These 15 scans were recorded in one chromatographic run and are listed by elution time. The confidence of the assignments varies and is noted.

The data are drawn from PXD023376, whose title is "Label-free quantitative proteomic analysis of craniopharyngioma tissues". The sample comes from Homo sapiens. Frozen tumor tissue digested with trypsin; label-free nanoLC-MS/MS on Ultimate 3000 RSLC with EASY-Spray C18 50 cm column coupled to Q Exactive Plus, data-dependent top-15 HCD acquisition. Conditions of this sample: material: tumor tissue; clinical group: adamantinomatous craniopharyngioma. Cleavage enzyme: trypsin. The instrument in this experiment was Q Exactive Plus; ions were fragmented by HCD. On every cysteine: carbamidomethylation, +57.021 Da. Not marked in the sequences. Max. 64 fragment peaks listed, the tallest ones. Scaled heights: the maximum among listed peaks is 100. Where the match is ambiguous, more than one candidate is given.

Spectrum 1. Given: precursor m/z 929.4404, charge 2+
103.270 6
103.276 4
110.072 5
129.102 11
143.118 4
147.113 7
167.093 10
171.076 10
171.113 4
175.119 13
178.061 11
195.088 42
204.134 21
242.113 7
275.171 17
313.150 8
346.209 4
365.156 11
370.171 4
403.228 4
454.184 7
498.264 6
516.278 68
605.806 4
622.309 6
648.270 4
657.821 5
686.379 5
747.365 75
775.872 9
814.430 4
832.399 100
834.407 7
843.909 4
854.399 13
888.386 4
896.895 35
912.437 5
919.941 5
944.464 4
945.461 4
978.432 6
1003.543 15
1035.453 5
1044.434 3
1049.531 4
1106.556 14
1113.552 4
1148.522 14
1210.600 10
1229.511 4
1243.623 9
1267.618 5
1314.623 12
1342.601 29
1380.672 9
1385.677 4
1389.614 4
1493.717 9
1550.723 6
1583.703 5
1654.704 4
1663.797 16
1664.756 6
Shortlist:
- GHP[Oxidation]GP[Oxidation]P[Oxidation]GPP[Oxidation]GEQGLP[Oxidation]GAAGK, probability 75%
Observed mass: 1856.866 Da
Fragment assignments: 110.072 immonium H, 129.102 y1-H2O, 143.118 int(GL-CO), 147.113 y1, 167.093 a2, 171.076 int(P[Oxidation]G), 171.113 int(GL), 195.088 b2, 204.134 y2, 242.113 int(P[Oxidation]GA), 275.171 y3, 313.150 int(P[Oxidation]GAA), 346.209 y4, 365.156 b4, 370.171 int(P[Oxidation]GAAG), 403.228 y5, 516.278 y6, 605.806 y13++, 648.270 b7, 686.379 y8, 747.365 y16++, 775.872 y17++, 814.430 y9, 832.399 y18++, 1044.434 b11, 1113.552 y12, 1210.600 y13, 1229.511 b13, 1267.618 y14, 1342.601 b14, 1380.672 y15, 1493.717 y16, 1550.723 y17, 1583.703 b17, 1663.797 y18

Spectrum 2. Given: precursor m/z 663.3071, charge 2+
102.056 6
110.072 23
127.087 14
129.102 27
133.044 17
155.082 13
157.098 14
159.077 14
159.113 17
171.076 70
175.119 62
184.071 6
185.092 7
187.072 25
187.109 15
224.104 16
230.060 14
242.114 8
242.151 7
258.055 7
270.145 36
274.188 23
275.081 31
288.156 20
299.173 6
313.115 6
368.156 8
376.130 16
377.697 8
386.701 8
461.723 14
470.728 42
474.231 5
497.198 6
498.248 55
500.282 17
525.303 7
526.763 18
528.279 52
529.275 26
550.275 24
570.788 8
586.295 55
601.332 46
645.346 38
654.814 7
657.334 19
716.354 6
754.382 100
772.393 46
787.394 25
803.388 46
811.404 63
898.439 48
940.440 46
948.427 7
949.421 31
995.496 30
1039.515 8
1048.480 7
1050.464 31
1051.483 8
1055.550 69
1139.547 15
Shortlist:
- GESGPSGPAGPT[Formyl]GAR, probability 85%
Mass error: -0.8 ppm
Taxon: Homo sapiens
Observed mass: 1324.600 Da
Fragment assignments: 102.056 immonium E, 159.077 a2, 175.119 y1, 187.072 b2, 224.104 int(SGP-H2O), 242.114 int(SGP), 313.115 b4-H2O, 377.697 y8++, 497.198 b6-H2O, 498.248 y11++, 526.763 y12++, 529.275 y5, 586.295 y6, 657.334 y7, 754.382 y8, 811.404 y9, 898.439 y10, 995.496 y11, 1139.547 y13

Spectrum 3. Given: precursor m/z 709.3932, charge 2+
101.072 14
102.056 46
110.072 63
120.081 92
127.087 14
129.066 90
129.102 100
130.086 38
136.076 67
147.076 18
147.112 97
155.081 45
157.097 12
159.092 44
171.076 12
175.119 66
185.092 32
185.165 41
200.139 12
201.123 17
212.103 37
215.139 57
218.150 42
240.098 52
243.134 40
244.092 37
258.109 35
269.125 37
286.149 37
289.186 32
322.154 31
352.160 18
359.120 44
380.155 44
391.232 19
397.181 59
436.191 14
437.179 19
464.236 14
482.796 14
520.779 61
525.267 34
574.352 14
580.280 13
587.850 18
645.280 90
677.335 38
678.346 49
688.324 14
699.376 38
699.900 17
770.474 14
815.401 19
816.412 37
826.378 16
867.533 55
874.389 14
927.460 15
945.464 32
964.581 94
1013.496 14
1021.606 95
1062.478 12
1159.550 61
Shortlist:
- PGGGQGPPPVTLAAAK, probability 99%
Mass error: -0.5 ppm
Taxon: Homo sapiens
Observed mass: 1416.772 Da
Fragment assignments: 101.072 immonium Q, 127.087 a2, 129.102 y1-H2O, 130.086 y1-NH3, 147.112 y1, 155.081 b2, 200.139 y2-H2O, 201.123 y2-NH3, 212.103 b3, 218.150 y2, 269.125 b4, 289.186 y3, 380.155 b5-NH3, 391.232 int(PPPV), 397.181 b5, 436.191 b6-H2O, 437.179 b6-NH3, 482.796 y10++, 574.352 y6, 770.474 y8, 867.533 y9, 927.460 b11-H2O, 945.464 b11, 964.581 y10, 1021.606 y11

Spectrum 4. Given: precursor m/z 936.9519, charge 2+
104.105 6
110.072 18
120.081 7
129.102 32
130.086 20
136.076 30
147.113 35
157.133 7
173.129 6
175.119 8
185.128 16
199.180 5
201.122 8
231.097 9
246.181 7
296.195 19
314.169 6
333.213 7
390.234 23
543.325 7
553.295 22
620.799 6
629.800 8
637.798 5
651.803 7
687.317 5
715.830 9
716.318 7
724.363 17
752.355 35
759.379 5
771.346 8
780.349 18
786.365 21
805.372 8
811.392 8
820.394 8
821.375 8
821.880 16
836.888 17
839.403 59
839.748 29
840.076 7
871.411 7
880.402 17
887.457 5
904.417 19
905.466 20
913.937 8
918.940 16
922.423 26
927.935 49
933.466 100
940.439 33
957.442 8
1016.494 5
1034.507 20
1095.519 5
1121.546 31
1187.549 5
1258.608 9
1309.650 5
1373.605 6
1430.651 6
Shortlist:
- LSLEGDHSTPPS[Formyl]AYGSVK, probability 85%
Mass error: -0.5 ppm
Observed mass: 1871.889 Da
Fragment assignments: 110.072 immonium H, 129.102 y1-H2O, 130.086 y1-NH3, 136.076 immonium Y, 147.113 y1, 173.129 a2, 201.122 b2, 246.181 y2, 296.195 b3-H2O, 333.213 y3, 390.234 y4, 553.295 y5, 620.799 y12-H2O++, 629.800 y12++, 651.803 b13-H2O++, 687.317 y13++, 715.830 y14++, 724.363 a7, 752.355 b7, 771.346 y15-H2O++, 780.349 y15++, 821.375 b8-H2O, 836.888 y16++, 871.411 y17-H2O++, 880.402 y17++, 922.423 b9-H2O, 927.935 parent-H2O++, 933.466 y9, 940.439 b9, 1016.494 y10-H2O, 1034.507 y10, 1121.546 y11, 1258.608 y12, 1430.651 y14

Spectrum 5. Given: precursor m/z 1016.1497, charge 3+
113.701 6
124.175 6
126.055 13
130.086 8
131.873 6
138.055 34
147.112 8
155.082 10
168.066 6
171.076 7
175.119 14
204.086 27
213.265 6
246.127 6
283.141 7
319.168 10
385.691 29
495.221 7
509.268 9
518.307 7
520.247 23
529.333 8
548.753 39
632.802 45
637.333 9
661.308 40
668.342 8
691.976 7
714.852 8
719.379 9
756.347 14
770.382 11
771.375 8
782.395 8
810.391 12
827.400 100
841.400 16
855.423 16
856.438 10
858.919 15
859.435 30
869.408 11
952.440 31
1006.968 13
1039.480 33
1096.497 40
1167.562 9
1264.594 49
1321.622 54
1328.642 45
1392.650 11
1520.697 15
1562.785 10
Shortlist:
- SYTMMGRQEP[Oxidation]GQQGIVPQLCEDLFSR isolated at M+3, probability 25%
- SYTM[Oxidation]MGRQEPGQQGIVPQLCEDLFSR isolated at M+3, probability 15%
- SYTMM[Oxidation]GRQEPGQQGIVPQLCEDLFSR isolated at M+3, probability 15%
The doubt is over which residue is modified.
Observed mass: 3045.427 Da (M+3 peak)
Fragment assignments, taking the likeliest candidate: 175.119 y1, 319.168 y5++, 520.247 y8++, 632.802 y10++, 637.333 y5, 1039.480 y8, 1264.594 y10

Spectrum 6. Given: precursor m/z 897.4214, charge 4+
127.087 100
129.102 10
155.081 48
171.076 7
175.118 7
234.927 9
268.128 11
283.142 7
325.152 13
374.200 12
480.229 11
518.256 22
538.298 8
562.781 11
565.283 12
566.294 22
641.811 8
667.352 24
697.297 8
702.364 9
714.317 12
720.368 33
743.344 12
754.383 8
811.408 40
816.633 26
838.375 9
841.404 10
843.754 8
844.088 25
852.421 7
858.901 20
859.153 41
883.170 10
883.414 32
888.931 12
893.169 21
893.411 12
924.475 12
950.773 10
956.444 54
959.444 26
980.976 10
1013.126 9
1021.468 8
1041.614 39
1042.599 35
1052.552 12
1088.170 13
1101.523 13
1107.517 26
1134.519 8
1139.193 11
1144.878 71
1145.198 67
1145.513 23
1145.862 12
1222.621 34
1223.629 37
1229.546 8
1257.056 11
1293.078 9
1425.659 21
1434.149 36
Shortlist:
- GPP[Oxidation]GPQGLP[Oxidation]GLAGTAGEP[Oxidation]GRDGNPGSDGLP[Oxidation]GRDGSP[Oxidation]GGK, probability 30%
Observed mass: 3585.656 Da
Fragment assignments: 127.087 a2, 129.102 y1-H2O, 155.081 b2, 171.076 int(P[Oxidation]G), 268.128 b3, 325.152 b4, 374.200 y4, 480.229 y10++, 518.256 y6, 565.283 y12++, 702.364 b8-H2O, 720.368 b8, 743.344 y16++, 838.375 y27+++, 858.901 y37++++, 859.153 y37++++ isotope, 893.169 parent-NH3++++, 956.444 y31+++, 959.444 y10, 1013.126 y33+++, 1088.170 y35+++, 1144.878 y37+++, 1229.546 b27++, 1257.056 y27++, 1425.659 y31-NH3++, 1434.149 y31++

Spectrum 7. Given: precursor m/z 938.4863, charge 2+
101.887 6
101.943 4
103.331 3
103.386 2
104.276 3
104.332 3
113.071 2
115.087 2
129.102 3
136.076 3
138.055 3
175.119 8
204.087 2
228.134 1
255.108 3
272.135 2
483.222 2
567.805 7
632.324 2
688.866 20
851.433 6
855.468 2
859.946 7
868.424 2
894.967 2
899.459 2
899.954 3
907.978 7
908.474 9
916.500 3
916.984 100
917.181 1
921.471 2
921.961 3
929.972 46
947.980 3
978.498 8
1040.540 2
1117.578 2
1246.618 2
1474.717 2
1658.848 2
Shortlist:
- R[Deamidated]NLDIERPTYTNLNR, probability 50%
- RN[Deamidated]LDIERPTYTNLNR, probability 45%
The doubt is over which residue is modified.
Observed mass: 1874.958 Da
Fragment assignments, taking the likeliest candidate: 136.076 immonium Y, 175.119 y1, 228.134 int(NL), 255.108 b2-NH3, 272.135 b2, 483.222 b4-NH3, 567.805 y9++, 632.324 y10++, 688.866 y11++, 851.433 b14++, 859.946 y14++, 929.972 parent-NH3++, 978.498 y8, 1117.578 y9-NH3, 1246.618 y10-NH3, 1474.717 b12

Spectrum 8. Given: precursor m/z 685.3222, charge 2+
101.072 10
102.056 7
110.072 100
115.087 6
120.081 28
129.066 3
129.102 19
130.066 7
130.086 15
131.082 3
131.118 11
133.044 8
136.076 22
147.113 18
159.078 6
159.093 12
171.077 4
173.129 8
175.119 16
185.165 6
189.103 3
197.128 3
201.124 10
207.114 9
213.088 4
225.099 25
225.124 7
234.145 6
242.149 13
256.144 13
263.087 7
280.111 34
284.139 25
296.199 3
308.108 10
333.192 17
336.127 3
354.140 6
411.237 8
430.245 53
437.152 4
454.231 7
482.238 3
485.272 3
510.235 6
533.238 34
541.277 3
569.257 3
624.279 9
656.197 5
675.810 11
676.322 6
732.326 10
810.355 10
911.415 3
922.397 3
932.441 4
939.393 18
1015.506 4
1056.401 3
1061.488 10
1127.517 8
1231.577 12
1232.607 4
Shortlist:
- HSEGVNWEPWK isolated at M+1, probability 99%
Taxon: Homo sapiens
Observed mass: 1368.630 Da (M+1 peak)
Fragment assignments: 102.056 immonium E, 110.072 immonium H, 129.102 y1-H2O, 130.086 y1-NH3, 147.113 y1, 159.093 immonium W, 225.099 b2, 256.144 int(PW-CO), 284.139 int(PW), 333.192 y2, 336.127 b3-H2O, 354.140 b3, 430.245 y3, 482.238 a5, 510.235 b5, 541.277 y4-H2O, 624.279 b6, 675.810 parent-H2O++, 810.355 b7, 939.393 b8, 1015.506 y8, 1127.517 y9-NH3, 1231.577 y10

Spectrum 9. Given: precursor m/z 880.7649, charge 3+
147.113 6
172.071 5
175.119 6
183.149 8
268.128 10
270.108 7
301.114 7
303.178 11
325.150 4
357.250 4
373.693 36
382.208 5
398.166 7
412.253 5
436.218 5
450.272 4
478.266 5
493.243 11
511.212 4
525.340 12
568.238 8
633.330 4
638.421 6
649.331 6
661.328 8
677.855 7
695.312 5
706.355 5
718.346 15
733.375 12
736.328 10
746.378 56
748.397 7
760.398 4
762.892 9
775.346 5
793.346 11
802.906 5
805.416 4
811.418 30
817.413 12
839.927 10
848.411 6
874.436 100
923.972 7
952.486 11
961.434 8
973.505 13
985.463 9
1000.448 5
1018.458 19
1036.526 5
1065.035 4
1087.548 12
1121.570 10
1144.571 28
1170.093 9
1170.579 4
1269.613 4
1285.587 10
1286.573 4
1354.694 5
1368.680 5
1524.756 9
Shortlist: not identified
Observed mass: 2639.273 Da

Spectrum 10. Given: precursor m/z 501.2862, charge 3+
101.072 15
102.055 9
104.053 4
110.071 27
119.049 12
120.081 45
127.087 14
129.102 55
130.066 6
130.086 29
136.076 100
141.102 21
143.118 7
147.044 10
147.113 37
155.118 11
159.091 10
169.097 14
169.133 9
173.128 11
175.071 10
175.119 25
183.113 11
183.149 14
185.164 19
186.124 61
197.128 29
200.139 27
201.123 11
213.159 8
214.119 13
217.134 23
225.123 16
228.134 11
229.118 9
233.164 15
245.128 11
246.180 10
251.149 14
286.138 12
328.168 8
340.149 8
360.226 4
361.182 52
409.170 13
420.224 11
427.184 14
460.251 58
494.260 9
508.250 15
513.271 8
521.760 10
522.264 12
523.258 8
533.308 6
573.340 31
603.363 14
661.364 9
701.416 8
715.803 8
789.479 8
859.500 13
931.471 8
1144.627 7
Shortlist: unidentified
Observed mass: 1500.837 Da

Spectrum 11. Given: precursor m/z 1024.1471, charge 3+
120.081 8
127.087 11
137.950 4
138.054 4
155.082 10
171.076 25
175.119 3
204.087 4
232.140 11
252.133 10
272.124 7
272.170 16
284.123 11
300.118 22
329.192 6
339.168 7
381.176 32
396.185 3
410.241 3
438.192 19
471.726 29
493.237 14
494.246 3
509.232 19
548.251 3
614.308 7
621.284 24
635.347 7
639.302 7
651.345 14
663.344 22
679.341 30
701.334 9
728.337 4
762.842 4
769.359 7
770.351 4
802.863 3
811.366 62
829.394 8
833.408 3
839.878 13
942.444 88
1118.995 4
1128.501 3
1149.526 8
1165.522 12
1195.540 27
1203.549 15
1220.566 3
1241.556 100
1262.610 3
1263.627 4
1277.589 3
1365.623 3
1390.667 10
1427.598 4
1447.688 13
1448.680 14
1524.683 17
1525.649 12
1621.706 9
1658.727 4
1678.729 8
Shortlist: unidentified
Observed mass: 3069.419 Da

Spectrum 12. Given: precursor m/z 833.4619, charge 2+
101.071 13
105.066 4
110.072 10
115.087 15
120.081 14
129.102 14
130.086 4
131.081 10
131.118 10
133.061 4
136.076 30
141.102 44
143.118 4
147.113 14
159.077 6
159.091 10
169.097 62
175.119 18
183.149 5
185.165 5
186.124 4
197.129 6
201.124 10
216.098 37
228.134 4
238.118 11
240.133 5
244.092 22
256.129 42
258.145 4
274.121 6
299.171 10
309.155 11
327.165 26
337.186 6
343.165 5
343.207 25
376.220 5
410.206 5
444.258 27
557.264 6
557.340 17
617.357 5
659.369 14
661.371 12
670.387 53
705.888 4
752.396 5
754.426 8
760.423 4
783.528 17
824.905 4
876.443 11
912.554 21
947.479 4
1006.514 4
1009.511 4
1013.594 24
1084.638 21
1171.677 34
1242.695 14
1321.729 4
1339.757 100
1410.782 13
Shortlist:
- SAPAPASATEILLTPAR, probability 99%
Mass error: -0.3 ppm
Taxon: Homo sapiens
Observed mass: 1664.909 Da
Fragment assignments: 131.081 a2, 141.102 int(AP-CO), 159.077 b2, 169.097 int(AP), 175.119 y1, 228.134 a3, 238.118 b3-H2O, 240.133 int(APA), 256.129 b3, 299.171 a4, 309.155 b4-H2O, 327.165 b4, 337.186 int(APAP), 343.207 y3, 444.258 y4, 557.340 y5, 661.371 y13-H2O++, 670.387 y13++, 705.888 y14++, 754.426 y15++, 912.554 y8, 1013.594 y9, 1084.638 y10, 1171.677 y11, 1242.695 y12, 1321.729 y13-H2O, 1339.757 y13, 1410.782 y14

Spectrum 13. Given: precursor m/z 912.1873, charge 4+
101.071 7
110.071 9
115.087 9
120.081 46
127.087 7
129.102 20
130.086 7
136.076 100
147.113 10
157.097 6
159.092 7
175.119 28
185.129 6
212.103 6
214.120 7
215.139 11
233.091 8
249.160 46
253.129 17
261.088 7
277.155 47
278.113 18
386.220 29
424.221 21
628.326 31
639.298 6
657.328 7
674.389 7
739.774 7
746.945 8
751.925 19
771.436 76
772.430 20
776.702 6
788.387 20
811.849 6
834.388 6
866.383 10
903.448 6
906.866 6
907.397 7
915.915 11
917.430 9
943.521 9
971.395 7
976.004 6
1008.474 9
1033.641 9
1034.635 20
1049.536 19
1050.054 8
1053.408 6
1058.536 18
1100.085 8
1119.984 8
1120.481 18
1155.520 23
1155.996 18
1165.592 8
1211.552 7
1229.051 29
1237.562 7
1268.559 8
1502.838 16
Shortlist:
- KNHEEEMKEFSN[Deamidated]QVVGQVNVEMDATPGIDLTR, probability 60%
- KN[Deamidated]HEEEMKEFSNQVVGQVNVEMDATPGIDLTR, probability 15%
- KNHEEEMKEFSNQ[Deamidated]VVGQVNVEMDATPGIDLTR, probability 10%
The doubt is over which residue is modified.
Taxon: Homo sapiens
Observed mass: 3644.720 Da
Fragment assignments, taking the likeliest candidate: 101.071 immonium Q, 110.071 immonium H, 120.081 immonium F, 175.119 y1, 386.220 y7++, 674.389 y6, 771.436 y7, 776.702 b20+++, 866.383 b14++, 907.397 b15-NH3++, 915.915 b15++, 943.521 y9, 1008.474 b17++, 1058.536 y10, 1155.520 b9, 1229.051 b21++

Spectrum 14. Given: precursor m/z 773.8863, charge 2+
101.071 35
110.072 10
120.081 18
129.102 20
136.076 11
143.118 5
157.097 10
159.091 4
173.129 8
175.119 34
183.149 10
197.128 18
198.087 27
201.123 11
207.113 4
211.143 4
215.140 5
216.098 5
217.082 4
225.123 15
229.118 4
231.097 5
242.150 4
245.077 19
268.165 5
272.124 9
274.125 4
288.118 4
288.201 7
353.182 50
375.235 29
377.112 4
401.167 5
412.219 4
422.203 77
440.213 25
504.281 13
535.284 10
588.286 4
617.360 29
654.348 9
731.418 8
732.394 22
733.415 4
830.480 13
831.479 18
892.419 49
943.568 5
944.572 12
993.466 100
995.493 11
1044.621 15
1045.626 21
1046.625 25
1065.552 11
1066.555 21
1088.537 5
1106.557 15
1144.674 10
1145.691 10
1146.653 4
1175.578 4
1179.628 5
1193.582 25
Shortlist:
- LESEGSPETLTN[Deamidated]LR, probability 30%
Observed mass: 1545.758 Da
Fragment assignments: 175.119 y1, 215.140 a2, 225.123 b2-H2O, 288.201 y2, 504.281 y4, 617.360 y5, 1088.537 y10

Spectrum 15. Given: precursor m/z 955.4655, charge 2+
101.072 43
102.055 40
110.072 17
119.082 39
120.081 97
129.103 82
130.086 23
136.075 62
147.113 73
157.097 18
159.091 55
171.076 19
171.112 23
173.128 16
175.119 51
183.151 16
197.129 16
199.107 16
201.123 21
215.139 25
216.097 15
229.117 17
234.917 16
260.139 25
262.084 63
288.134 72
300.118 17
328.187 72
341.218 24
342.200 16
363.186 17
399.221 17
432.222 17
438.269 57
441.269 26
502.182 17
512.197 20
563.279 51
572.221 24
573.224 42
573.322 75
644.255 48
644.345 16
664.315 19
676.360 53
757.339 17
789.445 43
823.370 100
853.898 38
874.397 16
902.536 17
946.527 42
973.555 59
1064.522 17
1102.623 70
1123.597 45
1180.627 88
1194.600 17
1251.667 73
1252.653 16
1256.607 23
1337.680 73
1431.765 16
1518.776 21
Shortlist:
- TCESDTLEALLLTASER isolated at M+1, probability 90%
Observed mass: 1908.916 Da (M+1 peak)
Fragment assignments: 102.055 immonium E, 175.119 y1, 262.084 b2, 563.279 y5, 676.360 y6, 789.445 y7, 902.536 y8, 973.555 y9, 1102.623 y10, 1431.765 y13, 1518.776 y14